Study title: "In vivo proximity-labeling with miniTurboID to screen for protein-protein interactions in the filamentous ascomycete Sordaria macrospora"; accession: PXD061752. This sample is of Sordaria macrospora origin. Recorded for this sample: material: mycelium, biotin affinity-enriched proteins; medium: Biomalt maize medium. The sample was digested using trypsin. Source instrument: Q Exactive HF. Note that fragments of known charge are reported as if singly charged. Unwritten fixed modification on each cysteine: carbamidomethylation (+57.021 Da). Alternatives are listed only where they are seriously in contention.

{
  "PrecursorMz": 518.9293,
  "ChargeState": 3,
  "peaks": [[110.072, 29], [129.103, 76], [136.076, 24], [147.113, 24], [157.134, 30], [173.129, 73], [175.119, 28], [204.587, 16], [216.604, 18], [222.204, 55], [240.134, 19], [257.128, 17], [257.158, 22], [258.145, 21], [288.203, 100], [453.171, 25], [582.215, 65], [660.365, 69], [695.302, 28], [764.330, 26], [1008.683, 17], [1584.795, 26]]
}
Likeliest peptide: [Formyl]-SAEHELSLGSLQQK - 35%; or none of these - 65%
Ions assigned: 110.072 (immonium H) | 129.103 (y1-H2O) | 147.113 (y1) | 257.158 (y2-H2O) | 258.145 (y2-NH3) | 453.171 (b4) | 582.215 (b5) | 660.365 (y6) | 695.302 (b6) | 764.330 (b7-H2O)